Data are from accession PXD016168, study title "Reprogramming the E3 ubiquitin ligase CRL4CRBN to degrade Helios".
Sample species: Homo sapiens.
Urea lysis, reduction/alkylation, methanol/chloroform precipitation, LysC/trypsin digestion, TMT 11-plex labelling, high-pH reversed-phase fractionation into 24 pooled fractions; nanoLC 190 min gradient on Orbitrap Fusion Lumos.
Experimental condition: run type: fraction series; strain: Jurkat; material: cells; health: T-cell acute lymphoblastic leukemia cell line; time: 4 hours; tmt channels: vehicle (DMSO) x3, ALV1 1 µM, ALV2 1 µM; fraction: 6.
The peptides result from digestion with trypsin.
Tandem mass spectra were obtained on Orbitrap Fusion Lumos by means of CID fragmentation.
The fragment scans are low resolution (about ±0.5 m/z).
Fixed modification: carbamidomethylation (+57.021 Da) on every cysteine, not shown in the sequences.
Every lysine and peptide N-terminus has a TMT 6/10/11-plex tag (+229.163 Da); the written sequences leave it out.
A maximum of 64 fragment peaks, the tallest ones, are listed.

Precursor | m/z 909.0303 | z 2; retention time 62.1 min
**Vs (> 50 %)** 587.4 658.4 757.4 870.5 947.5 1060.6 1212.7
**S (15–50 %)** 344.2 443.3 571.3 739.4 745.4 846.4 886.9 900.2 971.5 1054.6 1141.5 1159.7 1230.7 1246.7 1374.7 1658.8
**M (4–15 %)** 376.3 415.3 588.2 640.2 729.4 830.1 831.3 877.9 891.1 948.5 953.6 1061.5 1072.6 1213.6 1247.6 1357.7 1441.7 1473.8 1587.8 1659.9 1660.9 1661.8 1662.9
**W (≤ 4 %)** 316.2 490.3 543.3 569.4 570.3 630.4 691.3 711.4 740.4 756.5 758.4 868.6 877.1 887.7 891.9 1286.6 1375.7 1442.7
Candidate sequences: {"NVQSVITTSAPNK": "secure"}
Modified residues: only the fixed ones
Molecular formula: C73[13C]8H139N19[15N]2O25
Monoisotopic mass: 1816.0460 Da
Precursor mass error: +0.0 ppm
Bond coverage: 11 of 12
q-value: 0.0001
Protein's organism: Homo sapiens
Order not shown by the fragments: S9-A10
Peak labels: {"316.2": "a1", "344.2": "b1", "376.3": "y1", "415.3": "a2", "443.3": "b2", "490.3": "y2", "543.3": "a3", "569.4": "y3-H2O", "570.3": "y3-NH3", "571.3": "b3", "587.4": "y3", "588.2": "y3 13C", "630.4": "a4", "640.2": "b4-H2O", "658.4": "y4 or b4", "729.4": "a5", "739.4": "b5-H2O", "745.4": "y5", "757.4": "b5", "758.4": "b5 13C", "846.4": "y6", "870.5": "b6", "900.2": "p-H2O²⁺", "947.5": "y7", "948.5": "y7 13C", "953.6": "b7-H2O", "971.5": "b7", "1054.6": "b8-H2O", "1060.6": "y8", "1061.5": "y8 13C", "1072.6": "b8", "1141.5": "b9-H2O", "1159.7": "y9", "1212.7": "b10-H2O", "1230.7": "b10", "1246.7": "y10", "1247.6": "y10 13C", "1357.7": "y11-NH3", "1374.7": "y11", "1375.7": "y11 13C", "1441.7": "b12", "1442.7": "b12 13C", "1473.8": "y12"}